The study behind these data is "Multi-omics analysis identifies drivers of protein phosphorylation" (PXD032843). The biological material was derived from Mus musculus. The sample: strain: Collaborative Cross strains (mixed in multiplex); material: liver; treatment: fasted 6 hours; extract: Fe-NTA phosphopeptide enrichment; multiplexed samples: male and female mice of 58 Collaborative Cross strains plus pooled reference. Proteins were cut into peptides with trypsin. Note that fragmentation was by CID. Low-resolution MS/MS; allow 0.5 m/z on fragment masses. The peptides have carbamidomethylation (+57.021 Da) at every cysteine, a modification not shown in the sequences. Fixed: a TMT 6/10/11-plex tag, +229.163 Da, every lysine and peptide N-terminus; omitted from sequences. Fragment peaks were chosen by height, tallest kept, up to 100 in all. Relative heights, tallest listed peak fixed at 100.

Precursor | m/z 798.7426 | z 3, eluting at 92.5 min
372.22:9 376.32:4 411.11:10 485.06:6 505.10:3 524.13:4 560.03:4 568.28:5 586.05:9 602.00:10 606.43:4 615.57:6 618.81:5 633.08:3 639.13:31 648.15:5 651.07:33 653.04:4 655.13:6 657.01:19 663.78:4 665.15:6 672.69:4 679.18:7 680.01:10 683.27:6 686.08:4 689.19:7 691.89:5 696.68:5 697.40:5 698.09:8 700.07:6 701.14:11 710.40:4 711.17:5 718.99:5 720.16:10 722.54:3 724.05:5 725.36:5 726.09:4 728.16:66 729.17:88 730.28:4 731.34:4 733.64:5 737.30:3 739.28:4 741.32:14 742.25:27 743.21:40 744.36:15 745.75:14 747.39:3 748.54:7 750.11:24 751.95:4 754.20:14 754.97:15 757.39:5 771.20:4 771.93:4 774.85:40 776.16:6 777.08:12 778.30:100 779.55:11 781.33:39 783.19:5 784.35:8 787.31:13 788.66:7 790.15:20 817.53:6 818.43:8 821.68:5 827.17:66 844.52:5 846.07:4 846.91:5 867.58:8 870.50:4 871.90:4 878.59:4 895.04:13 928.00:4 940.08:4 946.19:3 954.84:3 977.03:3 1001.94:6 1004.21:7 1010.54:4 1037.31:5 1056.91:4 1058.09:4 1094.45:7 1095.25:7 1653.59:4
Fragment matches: 778.30 y15^2, 728.16 b14-H3PO4^2 or b13^2, 827.17 y16^2, 743.21 y7, 651.07 y12^2, 742.25 b6, 744.36 y7 13C, 777.08 b14^2, 602.00 y12-H3PO4^2 or y11^2, 1004.21 y20^2, 870.50 y17^2, 928.00 b18-H3PO4^2
Suggested sequence: ASGPLSPPTGPPS[Phospho]PVPM[Oxidation]GPAVR
Estimated confidence: 90%
Formula: C100[13C]4H170N26[15N]O33PS
Monoisotopic mass: 2393.2017 Da
Precursor mass error: +1.8 ppm
Explained intensity: 34%
Backbone bonds with an ion: 7 of 21
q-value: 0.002
From protein: Tuberin (Tsc2, Q61037)
Taxon: Mus musculus
Residues whose order the peaks leave open: A1-S2, G3-L5, P8-G10, P11-P14, P16-R22